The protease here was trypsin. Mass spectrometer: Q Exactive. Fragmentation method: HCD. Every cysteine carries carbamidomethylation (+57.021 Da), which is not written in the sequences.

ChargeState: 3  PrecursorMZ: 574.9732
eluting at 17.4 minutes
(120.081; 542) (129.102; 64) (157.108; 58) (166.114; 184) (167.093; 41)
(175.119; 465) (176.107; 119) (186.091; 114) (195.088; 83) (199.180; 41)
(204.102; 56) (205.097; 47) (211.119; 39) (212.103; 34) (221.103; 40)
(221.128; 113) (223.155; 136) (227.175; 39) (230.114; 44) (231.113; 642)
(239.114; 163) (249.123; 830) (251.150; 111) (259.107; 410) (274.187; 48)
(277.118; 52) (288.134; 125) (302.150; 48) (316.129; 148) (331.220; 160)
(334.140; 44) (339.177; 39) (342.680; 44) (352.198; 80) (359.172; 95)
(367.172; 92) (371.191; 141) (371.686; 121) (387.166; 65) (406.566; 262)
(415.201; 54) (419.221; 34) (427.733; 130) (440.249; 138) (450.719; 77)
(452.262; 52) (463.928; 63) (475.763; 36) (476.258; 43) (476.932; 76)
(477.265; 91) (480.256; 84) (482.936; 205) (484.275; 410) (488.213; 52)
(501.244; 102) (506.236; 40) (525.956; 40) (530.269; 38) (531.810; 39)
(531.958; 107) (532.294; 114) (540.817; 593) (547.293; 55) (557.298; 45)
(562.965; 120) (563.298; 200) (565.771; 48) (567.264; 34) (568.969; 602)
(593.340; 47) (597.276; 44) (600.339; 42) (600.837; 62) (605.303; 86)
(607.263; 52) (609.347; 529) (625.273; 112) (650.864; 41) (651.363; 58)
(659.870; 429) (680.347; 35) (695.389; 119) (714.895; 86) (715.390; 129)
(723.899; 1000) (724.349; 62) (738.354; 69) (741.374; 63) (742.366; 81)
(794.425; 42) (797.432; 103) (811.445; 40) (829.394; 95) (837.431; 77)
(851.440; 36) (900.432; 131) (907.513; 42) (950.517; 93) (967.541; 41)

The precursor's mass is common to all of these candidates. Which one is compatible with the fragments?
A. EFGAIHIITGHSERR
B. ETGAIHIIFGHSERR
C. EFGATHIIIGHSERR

The answer is C.

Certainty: 0.99
Peak identities: 120.081 [immonium F], 157.108 [y1-H2O], 166.114 [y2^2], 167.093 [int(GH-CO)], 175.119 [y1], 195.088 [int(GH)], 199.180 [int(II-CO)], 205.097 [int(FG)], 211.119 [int(TH-CO)], 212.103 [int(GAT-H2O)], 221.103 [int(TH-H2O)], 223.155 [int(HI-CO)], 227.175 [int(II)], 230.114 [int(GAT)], 239.114 [int(TH)], 249.123 [a2], 251.150 [int(HI)], 259.107 [b2-H2O], 277.118 [b2], 316.129 [b3-H2O], 331.220 [y2], 334.140 [b3], 342.680 [y5^2], 352.198 [int(THI)], 367.172 [int(GATH)], 371.191 [y6^2], 387.166 [b4-H2O], 419.221 [y7-NH3^2], 427.733 [y7^2], 463.928 [y12^3], 475.763 [y8-NH3^2], 482.936 [y13^3], 484.275 [y8^2], 488.213 [b5-H2O], 530.269 [y4-NH3], 531.810 [y9-H2O^2], 531.958 [y14^3], 532.294 [y14^3+i], 540.817 [y9^2], 547.293 [y4], 568.969 [p-H2O^3], 600.339 [y10-H2O^2], 600.837 [y10-NH3^2], 609.347 [y10^2], 625.273 [b6-H2O], 650.864 [y11-H2O^2], 651.363 [y11-NH3^2], 659.870 [y11^2], 695.389 [y12^2], 714.895 [y13-H2O^2], 715.390 [y13-NH3^2], 723.899 [y13^2], 724.349 [y6-NH3], 738.354 [b7-H2O], 741.374 [y6], 797.432 [y14^2], 837.431 [y7-NH3], 851.440 [b8-H2O], 950.517 [y8-NH3], 967.541 [y8]